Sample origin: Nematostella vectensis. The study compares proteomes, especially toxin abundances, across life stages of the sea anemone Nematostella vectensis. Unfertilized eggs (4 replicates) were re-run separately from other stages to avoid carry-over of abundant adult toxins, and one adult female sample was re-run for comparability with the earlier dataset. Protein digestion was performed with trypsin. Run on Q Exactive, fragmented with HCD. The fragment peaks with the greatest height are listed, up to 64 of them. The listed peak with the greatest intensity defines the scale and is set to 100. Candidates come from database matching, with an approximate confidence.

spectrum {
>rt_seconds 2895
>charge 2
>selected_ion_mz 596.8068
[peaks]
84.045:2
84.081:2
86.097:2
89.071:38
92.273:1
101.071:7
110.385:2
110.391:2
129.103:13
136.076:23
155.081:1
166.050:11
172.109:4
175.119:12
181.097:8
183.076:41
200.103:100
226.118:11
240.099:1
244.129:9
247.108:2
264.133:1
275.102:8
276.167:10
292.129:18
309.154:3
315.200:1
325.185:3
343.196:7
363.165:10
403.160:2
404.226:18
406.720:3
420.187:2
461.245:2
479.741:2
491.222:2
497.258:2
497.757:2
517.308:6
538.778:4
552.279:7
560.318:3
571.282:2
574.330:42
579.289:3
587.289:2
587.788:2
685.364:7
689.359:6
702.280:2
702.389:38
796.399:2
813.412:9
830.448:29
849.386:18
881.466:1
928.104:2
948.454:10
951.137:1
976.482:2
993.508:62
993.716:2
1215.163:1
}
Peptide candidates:
#1 AQYQQGIQTR 0.99
Mods: none
Precursor error: -0.5 ppm
Intensity explained: 71%
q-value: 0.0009
Precursor neutral mass: 1191.599 Da
Peptide ends: one end was not made by the enzyme
Order not fixed by the main ion series: A1-Q2
Ions assigned: 84.045 [Q-NH3 immonium], 86.097 [L/I immonium], 101.071 [Q immonium], 136.076 [Y immonium], 172.109 [a2], 175.119 [y1], 183.076 [b2-NH3], 200.103 [b2], 264.133 [int(QY-CO)], 276.167 [y2], 292.129 [int(QY)], 325.185 [int(IQT-H2O)], 343.196 [int(IQT)], 363.165 [b3], 404.226 [y3], 406.720 [y7-H2O 2+], 420.187 [int(QYQ)], 491.222 [b4], 497.258 [y8 2+], 497.757 [y8 2+ isotope], 517.308 [y4], 552.279 [y9-H2O 2+], 574.330 [y5], 685.364 [y6-NH3], 702.389 [y6], 830.448 [y7], 976.482 [y8-NH3], 993.508 [y8]